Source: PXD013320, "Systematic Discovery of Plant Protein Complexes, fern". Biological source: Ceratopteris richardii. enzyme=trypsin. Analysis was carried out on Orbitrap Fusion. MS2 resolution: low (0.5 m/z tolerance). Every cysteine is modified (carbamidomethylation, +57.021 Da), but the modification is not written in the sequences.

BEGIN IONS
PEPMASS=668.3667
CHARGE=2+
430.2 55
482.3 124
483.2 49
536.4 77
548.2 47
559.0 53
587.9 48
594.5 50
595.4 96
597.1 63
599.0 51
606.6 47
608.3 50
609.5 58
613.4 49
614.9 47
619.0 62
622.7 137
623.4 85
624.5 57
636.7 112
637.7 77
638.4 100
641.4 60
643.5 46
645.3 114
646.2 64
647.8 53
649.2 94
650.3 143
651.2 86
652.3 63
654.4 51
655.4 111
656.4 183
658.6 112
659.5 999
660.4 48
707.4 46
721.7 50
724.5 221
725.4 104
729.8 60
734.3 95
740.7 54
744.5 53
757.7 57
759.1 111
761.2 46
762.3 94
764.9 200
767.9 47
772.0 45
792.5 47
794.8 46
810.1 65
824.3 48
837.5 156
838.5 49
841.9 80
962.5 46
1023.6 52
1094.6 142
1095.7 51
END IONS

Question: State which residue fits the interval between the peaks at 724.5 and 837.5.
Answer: The difference is 113.0, which corresponds to leucine or isoleucine (L/I), residue mass 113.1.

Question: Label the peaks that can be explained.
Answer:
536.4 y4
623.4 y5 +S
724.5 y6 +T
837.5 y7 +I
1023.6 y9 +GE
1094.6 y10 +A
707.4 y6-NH3
482.3 b5-NH3
595.4 b6-NH3
659.5 precursor-H2O 2+
483.2 b5-NH3 iso1
725.4 y6 iso1
838.5 y7 iso1
1095.7 y10 iso1

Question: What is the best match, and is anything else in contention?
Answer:
* QLAGEITSFLTR (firm, 99%)

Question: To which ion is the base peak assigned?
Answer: m/z 659.5, ion precursor-H2O 2+, the whole peptide after loss of water.